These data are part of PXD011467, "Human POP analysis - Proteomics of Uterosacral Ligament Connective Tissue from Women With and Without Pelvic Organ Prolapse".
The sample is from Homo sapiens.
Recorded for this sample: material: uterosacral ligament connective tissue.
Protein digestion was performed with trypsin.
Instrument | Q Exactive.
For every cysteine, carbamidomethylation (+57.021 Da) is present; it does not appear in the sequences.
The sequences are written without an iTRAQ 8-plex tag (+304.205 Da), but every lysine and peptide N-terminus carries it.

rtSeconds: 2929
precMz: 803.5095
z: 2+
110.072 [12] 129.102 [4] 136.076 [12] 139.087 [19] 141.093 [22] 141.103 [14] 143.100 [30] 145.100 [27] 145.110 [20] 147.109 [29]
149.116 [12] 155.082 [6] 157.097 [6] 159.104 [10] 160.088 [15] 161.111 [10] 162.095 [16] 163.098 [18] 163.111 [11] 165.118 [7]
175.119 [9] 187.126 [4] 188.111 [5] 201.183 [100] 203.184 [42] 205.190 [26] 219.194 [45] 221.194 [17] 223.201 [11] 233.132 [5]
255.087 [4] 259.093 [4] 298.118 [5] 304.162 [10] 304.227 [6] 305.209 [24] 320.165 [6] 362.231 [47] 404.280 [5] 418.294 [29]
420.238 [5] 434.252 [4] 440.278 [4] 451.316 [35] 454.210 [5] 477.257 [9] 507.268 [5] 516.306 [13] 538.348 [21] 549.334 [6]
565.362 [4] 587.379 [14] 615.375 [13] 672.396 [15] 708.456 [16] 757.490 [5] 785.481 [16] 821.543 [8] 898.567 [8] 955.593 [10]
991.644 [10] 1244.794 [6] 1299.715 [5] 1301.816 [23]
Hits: {"GPGVGLLGISK": "confident"}
Molecular formula: C59[13C]14H128N18[15N]2O19
Calculated monoisotopic mass: 1605.0075 Da
Mass error: -1.9 ppm
Cleavages seen: 9 of 10
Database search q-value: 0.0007
Measured neutral mass: 1605.004 Da
Annotated peaks:
  362.231 b1
  451.316 y1
  516.306 b3
  538.348 y2
  565.362 y9-H2O++
  587.379 a4
  615.375 b4
  672.396 b5
  708.456 y4
  757.490 a6
  785.481 b6
  821.543 y5
  898.567 b7
  955.593 b8
  991.644 y7
  1244.794 y10